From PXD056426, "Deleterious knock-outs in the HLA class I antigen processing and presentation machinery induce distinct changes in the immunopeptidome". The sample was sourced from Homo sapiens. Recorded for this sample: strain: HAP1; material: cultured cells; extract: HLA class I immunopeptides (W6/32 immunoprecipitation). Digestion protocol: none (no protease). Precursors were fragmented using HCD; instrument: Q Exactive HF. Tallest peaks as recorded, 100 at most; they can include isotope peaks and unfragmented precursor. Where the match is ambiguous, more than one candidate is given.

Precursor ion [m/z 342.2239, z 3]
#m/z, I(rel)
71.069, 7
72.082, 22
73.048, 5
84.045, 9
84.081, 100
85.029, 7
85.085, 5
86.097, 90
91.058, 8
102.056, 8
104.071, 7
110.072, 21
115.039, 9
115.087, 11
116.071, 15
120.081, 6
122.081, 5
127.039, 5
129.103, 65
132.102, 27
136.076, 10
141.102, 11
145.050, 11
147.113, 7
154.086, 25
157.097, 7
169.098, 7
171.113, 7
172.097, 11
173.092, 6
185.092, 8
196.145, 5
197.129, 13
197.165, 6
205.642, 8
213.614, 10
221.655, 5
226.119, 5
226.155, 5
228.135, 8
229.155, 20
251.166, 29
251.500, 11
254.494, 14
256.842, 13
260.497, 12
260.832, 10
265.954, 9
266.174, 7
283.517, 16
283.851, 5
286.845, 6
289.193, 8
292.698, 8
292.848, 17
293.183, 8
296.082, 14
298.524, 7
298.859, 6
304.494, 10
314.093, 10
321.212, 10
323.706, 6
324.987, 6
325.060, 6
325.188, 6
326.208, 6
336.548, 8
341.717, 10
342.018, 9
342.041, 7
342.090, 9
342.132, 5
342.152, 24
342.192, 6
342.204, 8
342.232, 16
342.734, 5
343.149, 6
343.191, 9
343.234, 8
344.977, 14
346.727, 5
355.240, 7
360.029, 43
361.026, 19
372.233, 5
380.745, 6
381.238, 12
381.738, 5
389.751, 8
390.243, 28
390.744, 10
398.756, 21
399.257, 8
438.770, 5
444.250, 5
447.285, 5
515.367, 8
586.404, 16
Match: KLNKKSPPL
Chance of being right: 75%
Other contenders: anything else [25%]
Neutral mass: 1023.650 Da
Fragment annotation: imm K-NH3 84.081, imm K-NH3 13C 85.085, imm L/I 86.097, y1 132.102, y2 229.155, y3 326.208, parent-NH3³⁺ 336.548, b7-H2O²⁺ 389.751, b7-NH3²⁺ 390.243, b7-NH3²⁺ 13C 390.744, b7²⁺ 398.756, b7²⁺ 13C 399.257, b8-NH3²⁺ 438.770, b8²⁺ 447.285